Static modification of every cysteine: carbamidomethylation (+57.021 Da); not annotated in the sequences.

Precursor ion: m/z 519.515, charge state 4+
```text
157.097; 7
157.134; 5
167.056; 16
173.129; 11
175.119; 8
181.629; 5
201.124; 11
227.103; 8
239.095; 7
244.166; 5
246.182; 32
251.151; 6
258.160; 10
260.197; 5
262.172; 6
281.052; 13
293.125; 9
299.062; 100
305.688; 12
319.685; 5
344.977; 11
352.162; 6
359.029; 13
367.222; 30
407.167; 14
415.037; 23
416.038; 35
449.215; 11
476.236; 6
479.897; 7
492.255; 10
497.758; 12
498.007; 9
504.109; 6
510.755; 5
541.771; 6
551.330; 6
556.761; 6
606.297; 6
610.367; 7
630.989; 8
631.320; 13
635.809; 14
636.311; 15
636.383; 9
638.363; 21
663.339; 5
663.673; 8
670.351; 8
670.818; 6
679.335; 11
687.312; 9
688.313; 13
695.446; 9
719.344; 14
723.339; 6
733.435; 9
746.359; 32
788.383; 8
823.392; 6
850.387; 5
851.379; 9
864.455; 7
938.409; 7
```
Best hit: SPSRPLPEVTDEYKN[Deamidated]DVK
Reliability: very likely
PTMs: deamidation on N15
Theoretical neutral mass: 2074.0219 Da
Matched intensity: 24%
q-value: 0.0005
Order not fixed by the main ion series: S3-L6, T10-K14, N15-D16, V17-K18
Peak assignments: 157.097: a2+, 246.182: y2+, 319.685: b6++, 476.236: y4+, 479.897: y12+++, 497.758: y17++++, 498.007: y17++++ 13C, 556.761: y9++, 606.297: y10++, 610.367: a6+, 630.989: y16+++, 631.320: y16+++ 13C, 638.363: b6+, 663.339: y17+++, 663.673: y17+++ 13C, 670.818: y11++, 719.344: y12++, 864.455: b8+

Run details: Organism(s): Cricetulus griseus. Cells treated briefly with cycloheximide, pelleted, RIPA lysis with sonication, semi-automated SP3 tryptic digestion; nano-LC C18 (50 cm PepMap) 140 min gradient, Orbitrap Eclipse positive-mode DDA with HCD, Orbitrap MS2. Sample conditions: strain: CHO-K1GS (non-antibody producing); material: cell pellet; medium: CD FortiCHO with 4 mM L-glutamine; treatment: cycloheximide before harvest; dose: 100 µg/ml for 5 min; time: 96 h (exponential phase). For digestion, trypsin was used. The fragmentation method was HCD, and the measurements were made on Orbitrap Eclipse.